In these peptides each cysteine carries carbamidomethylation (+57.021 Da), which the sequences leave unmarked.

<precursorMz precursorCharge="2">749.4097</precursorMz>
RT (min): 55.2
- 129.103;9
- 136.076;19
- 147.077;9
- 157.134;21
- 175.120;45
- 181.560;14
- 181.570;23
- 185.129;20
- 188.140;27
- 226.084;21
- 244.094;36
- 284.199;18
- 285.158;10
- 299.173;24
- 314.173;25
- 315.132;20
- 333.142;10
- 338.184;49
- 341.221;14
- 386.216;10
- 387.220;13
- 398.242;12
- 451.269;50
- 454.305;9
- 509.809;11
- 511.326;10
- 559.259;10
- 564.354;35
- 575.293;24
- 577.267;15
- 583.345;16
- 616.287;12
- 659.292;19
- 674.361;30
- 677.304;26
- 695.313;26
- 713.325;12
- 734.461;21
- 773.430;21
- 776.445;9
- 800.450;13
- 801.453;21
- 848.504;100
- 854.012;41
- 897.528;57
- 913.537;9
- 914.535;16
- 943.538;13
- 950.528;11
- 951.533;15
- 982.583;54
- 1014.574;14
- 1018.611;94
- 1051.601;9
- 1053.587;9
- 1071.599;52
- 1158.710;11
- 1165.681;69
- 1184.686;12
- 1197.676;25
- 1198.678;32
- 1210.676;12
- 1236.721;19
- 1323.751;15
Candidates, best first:
#1 SSSAFK(ac)NK(ac)IIYR (90%)
Monoisotopic mass: 1496.7987 Da
Mass error: +4.1 ppm
Share of listed intensity explained: 44%
Bonds covered: 10 of 11
Source protein: Probable metalloreductase AIM14 (AIM14, P53109)
Residues: 52-63
Neutral mass: 1496.805 Da
Order not shown by the fragments: none
Fragment assignments:
175.120: y1 +R
338.184: y2 +Y
451.269: y3 +I
564.354: y4 +I
734.461: y5 +K(ac)
848.504: y6 +N
1018.611: y7 +K(ac)
509.809: y7++
1165.681: y8 +F
583.345: y8++
1236.721: y9 +A
1323.751: y10 +S
333.142: b4
244.094: b3-H2O
315.132: b4-H2O
147.077: a2
284.199: int(K(ac)I)
285.158: int(K(ac)N)
398.242: int(NK(ac)I)
511.326: int(NK(ac)II)
136.076: Imm-Y

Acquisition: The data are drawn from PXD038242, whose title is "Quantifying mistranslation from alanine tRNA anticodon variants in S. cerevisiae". Derived from Saccharomyces cerevisiae. The study measures how much alanine is wrongly incorporated into yeast proteins when cells express one of 57 alanine tRNAs with altered anticodons. Each strain carries a single-copy plasmid with one tRNA variant under doxycycline induction, and the proteome is analysed by LC-MS/MS to detect substitutions of the codon-specified amino acid by alanine. Recorded for this sample: material: cells; medium: medium lacking leucine and uracil. The digesting enzyme was trypsin. MS instrument: Orbitrap Eclipse | fragmentation: HCD.